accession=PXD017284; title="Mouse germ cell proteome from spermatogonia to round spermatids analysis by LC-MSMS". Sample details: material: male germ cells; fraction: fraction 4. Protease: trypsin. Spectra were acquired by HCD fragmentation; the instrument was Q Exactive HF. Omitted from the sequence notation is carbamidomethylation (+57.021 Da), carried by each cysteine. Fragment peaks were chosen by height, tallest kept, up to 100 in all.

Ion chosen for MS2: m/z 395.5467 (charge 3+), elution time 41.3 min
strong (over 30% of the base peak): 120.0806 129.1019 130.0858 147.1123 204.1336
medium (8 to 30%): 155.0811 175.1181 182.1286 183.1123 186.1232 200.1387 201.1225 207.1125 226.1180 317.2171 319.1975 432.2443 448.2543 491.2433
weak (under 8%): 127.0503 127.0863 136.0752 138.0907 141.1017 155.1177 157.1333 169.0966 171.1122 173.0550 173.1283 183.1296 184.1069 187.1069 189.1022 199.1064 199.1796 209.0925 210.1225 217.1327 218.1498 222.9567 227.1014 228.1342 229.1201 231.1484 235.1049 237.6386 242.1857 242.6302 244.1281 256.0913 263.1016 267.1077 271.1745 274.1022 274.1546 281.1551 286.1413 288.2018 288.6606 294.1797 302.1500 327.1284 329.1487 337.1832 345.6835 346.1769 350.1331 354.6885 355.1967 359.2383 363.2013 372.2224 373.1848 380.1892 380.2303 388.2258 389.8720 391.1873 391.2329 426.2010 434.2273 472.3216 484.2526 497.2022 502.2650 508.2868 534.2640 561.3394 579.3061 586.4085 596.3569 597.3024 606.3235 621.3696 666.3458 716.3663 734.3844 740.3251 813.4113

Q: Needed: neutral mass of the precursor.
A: Mass (neutral) 1183.618 Da, computed as (m/z − 1.00728) × 3.

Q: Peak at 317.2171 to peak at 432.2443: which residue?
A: It works out to 115.0272, which fits aspartate (D) (residue mass 115.0269).

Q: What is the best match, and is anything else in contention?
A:
1. KDKFSFDLGK, probability 0.99

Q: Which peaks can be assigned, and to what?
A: 120.0806 (F immonium) | 129.1019 (y1-H2O) | 130.0858 (y1-NH3) | 147.1123 (y1) | 186.1232 (y2-H2O) | 187.1069 (y2-NH3) | 204.1336 (y2) | 226.1180 (b2-H2O) | 227.1014 (b2-NH3) | 244.1281 (b2) | 281.1551 (y5-H2O^2+) | 286.1413 (int. DLG) | 317.2171 (y3) | 350.1331 (int. SFD) | 355.1967 (b3-NH3) | 363.2013 (int. KFS) | 372.2224 (b3) | 389.8720 (parent-NH3^3+) | 426.2010 (b7-NH3^2+) | 432.2443 (y4) | 497.2022 (int. FSFD) | 502.2650 (b4-NH3) | 579.3061 (y5) | 606.3235 (b5) | 666.3458 (y6) | 813.4113 (y7)